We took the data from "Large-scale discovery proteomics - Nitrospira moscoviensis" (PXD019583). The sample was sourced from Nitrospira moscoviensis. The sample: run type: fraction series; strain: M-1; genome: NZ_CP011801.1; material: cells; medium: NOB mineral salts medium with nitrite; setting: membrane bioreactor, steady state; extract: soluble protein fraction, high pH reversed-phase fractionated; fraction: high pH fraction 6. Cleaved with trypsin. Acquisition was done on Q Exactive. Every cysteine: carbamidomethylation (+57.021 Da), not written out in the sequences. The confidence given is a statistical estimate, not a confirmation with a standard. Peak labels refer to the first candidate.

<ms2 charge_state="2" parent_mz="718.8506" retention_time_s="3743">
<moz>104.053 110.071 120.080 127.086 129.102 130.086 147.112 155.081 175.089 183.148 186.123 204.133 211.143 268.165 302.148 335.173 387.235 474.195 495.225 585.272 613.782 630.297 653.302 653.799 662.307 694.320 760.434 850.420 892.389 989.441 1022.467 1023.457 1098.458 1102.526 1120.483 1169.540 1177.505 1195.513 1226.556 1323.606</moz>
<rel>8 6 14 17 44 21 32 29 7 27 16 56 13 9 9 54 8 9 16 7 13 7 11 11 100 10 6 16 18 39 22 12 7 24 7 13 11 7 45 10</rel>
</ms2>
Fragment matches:
104.053: Imm-M
120.080: Imm-F
127.086: int(PG-CO)
129.102: y1-H2O
130.086: y1-NH3
147.112: y1
155.081: int(PG)
183.148: a2
186.123: y2-H2O
204.133: y2
211.143: b2
268.165: b3
302.148: int(PGF)
335.173: y3
474.195: int(PGFGD)
585.272: y10++
613.782: y11++
630.297: int(PGFGDR)
653.302: y12-H2O++
653.799: y12-NH3++
662.307: y12++
694.320: y6
850.420: y7
1022.467: y9
1102.526: b10
1169.540: y10
1226.556: y11
1323.606: y12
Putative peptide: LPGFGDRPFDMGK 0.99
Modifications: none
Chemical formula: C65H97N17O18S
Calculated mass: 1435.6918 Da
Precursor error: -3.6 ppm
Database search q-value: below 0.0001
Taxon: Nitrospira moscoviensis
Measured neutral mass: 1435.687 Da